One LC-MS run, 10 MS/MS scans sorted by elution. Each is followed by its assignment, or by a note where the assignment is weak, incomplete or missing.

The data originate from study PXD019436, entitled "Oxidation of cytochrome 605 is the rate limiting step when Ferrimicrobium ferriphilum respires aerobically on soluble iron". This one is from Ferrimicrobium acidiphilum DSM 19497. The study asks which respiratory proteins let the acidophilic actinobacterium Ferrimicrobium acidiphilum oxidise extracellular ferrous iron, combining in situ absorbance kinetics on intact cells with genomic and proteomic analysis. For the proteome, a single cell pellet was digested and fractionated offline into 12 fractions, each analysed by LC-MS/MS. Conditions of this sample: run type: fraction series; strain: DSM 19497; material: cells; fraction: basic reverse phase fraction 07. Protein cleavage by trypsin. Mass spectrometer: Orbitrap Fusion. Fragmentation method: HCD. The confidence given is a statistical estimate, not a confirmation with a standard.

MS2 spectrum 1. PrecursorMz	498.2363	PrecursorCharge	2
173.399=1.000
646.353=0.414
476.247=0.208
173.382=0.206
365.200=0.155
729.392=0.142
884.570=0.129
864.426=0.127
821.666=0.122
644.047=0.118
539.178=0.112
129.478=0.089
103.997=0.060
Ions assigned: 476.25 -> y4, 646.35 -> y6, 729.39 -> y7-CH4SO, 864.43 -> y8
Potential peptides:
#1 MAM(ox)GLATER (fairly confident)
Modified residues: oxidation on M3 | Theoretical neutral mass: 994.4576 Da | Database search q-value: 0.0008 | Protein match: Probable acetyl-CoA acetyltransferase (FEAC_16510, A0A0D8FTW0)

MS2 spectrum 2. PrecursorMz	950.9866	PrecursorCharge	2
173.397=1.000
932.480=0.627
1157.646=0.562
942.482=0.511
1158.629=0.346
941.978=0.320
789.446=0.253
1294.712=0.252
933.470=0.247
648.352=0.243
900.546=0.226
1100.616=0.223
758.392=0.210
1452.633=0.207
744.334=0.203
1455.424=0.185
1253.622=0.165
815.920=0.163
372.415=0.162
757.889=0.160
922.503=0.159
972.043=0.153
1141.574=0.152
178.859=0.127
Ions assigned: 648.35 -> y6, 744.33 -> b7, 757.89 -> y14^2, 758.39 -> y14^2+i, 941.98 -> parent-H2O^2, 942.48 -> parent-NH3^2, 1100.62 -> y10, 1157.65 -> y11, 1253.62 -> b12, 1294.71 -> y12
Potential peptides:
#1 VATDGYHGPELLTEATVK (fairly confident)
Modified residues: none | Theoretical neutral mass: 1899.9578 Da | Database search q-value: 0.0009 | Protein match: Citramalate synthase (leuA2, A0A0D8FW24)

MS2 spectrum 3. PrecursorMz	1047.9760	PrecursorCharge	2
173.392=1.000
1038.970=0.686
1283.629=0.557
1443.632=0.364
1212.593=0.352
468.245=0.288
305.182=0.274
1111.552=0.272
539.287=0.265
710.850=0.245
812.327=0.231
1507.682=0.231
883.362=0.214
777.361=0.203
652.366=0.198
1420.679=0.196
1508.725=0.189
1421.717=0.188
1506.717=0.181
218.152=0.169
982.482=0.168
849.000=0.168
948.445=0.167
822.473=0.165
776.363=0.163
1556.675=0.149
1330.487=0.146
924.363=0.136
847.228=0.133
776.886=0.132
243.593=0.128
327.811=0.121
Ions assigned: 218.15 -> y2, 305.18 -> y3, 468.25 -> y4, 539.29 -> y5, 652.37 -> y6, 710.85 -> y13^2, 776.36 -> y14^2, 812.33 -> b7, 822.47 -> y8, 883.36 -> b8, 1038.97 -> parent-H2O^2, 1111.55 -> y10, 1212.59 -> y11, 1283.63 -> y12, 1330.49 -> b12, 1420.68 -> y13, 1556.68 -> b14
Potential peptides:
#1 EALDDMHATEC(cam)GILAYSAK (confident)
Modified residues: carbamidomethylation on C11 | Theoretical neutral mass: 2093.9398 Da | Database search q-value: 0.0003 | Protein match: Delta-aminolevulinic acid dehydratase (hemB, A0A0D8FWJ4)

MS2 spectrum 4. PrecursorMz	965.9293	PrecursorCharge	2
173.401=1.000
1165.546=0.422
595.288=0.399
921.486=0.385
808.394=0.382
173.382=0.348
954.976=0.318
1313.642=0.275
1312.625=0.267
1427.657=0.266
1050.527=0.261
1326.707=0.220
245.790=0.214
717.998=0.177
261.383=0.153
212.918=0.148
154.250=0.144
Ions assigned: 595.29 -> y5, 808.39 -> y7, 921.49 -> y8, 1050.53 -> y9, 1165.55 -> y10, 1312.63 -> y11, 1427.66 -> y12
Potential peptides:
#1 GLGEM(ox)DFDELNVTTM(ox)AR (fairly confident)
Modified residues: oxidation on M5 and oxidation on M15 | Theoretical neutral mass: 1929.8448 Da | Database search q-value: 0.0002 | Protein match: DNA topoisomerase (ATP-hydrolyzing) (gyrBR, A0A0D8FW09)

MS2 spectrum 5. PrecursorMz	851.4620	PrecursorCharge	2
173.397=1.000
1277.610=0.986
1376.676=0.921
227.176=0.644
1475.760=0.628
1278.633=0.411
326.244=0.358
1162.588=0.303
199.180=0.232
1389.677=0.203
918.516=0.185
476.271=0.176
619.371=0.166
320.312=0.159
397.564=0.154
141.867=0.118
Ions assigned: 199.18 -> a2, 227.18 -> b2, 326.24 -> b3, 476.27 -> y4, 918.52 -> y8, 1162.59 -> y10, 1277.61 -> y11, 1376.68 -> y12, 1475.76 -> y13
Potential peptides:
#1 ILVVDDEETLVDTLK (fairly confident)
Modified residues: none | Theoretical neutral mass: 1700.9084 Da | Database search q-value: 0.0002 | Protein match: Transcriptional regulatory protein TcrA (tcrA, A0A0D8FYZ5)

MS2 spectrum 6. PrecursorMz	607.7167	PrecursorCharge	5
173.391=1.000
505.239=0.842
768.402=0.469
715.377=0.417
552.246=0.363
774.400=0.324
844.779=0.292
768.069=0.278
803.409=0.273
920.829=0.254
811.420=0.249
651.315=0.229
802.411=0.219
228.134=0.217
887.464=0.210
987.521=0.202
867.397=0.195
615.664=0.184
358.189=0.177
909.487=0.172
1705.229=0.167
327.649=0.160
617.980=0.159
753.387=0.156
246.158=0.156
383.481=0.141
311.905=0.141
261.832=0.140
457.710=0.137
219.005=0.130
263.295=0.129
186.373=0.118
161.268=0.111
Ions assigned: 358.19 -> y6^2, 505.24 -> y4, 615.66 -> b17^3, 715.38 -> y6, 768.40 -> y20^3, 802.41 -> y7, 811.42 -> y21^3, 887.46 -> y15^2
Potential peptides:
#1 AGFDLVEIHAAHGYLLHQFLSPLSNER (fairly confident)
Modified residues: none | Theoretical neutral mass: 3033.5461 Da | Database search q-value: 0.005 | Protein match: NADPH dehydrogenase (namA, A0A0D8FYZ3)

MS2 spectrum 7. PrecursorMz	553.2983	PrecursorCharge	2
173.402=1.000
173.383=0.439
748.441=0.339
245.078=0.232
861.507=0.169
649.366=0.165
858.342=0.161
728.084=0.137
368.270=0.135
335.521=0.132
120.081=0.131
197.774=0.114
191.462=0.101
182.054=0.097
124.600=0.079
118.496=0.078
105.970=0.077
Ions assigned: 120.08 -> imm. F, 245.08 -> b2, 649.37 -> y5, 748.44 -> y6, 861.51 -> y7
Potential peptides:
#1 DEIVDFVIR (fairly confident)
Modified residues: none | Theoretical neutral mass: 1104.5815 Da | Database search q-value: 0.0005 | Protein match: Ribonuclease D (rnd, A0A0D8FRB8)

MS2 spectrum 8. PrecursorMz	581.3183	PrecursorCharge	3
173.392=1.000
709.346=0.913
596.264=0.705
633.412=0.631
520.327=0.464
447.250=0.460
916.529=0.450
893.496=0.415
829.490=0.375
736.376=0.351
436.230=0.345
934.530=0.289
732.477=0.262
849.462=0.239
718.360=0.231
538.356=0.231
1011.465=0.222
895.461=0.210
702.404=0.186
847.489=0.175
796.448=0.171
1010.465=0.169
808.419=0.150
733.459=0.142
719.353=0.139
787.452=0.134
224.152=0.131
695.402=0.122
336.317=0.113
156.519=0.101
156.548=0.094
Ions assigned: 436.23 -> y4, 520.33 -> b5, 596.26 -> y5, 633.41 -> b6, 709.35 -> y6, 732.48 -> b7, 808.42 -> y7, 829.49 -> b8-H2O, 847.49 -> b8, 895.46 -> y8, 916.53 -> b9-H2O, 934.53 -> b9, 1010.47 -> y9
Potential peptides:
#1 HGVLLIVDSVIC(cam)GFGR (confident)
Modified residues: carbamidomethylation on C12 | Theoretical neutral mass: 1740.9345 Da | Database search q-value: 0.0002 | Protein match: L-lysine--8-amino-7-oxononanoate transaminase (bioK2, A0A0D8FS89)

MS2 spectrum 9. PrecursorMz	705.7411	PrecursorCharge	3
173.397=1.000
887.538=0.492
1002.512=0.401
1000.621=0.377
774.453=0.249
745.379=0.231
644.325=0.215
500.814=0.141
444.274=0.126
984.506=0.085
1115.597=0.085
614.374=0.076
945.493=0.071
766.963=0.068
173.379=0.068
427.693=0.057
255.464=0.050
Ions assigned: 444.27 -> b7^2, 500.81 -> b8^2, 644.33 -> y6, 745.38 -> y7, 774.45 -> b6, 887.54 -> b7, 945.49 -> y9, 984.51 -> y10-H2O, 1000.62 -> b8, 1002.51 -> y10, 1115.60 -> y11
Potential peptides:
#1 RLVLEYILLGSLTPDGLDK (fairly confident)
Modified residues: none | Theoretical neutral mass: 2114.1987 Da | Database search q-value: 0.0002 | Protein match: NAD-specific glutamate dehydrogenase (gdhB, A0A0D8FYP6)

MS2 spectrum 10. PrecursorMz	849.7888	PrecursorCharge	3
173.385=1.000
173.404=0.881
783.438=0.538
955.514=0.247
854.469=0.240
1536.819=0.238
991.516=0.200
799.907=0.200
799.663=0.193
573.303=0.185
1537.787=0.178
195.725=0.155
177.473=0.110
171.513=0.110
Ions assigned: 573.30 -> y5, 783.44 -> y7, 854.47 -> y8, 955.51 -> y9
Potential peptides:
#1 FVSFAVVGSDPILM(ox)LTAPIPATER (tentative)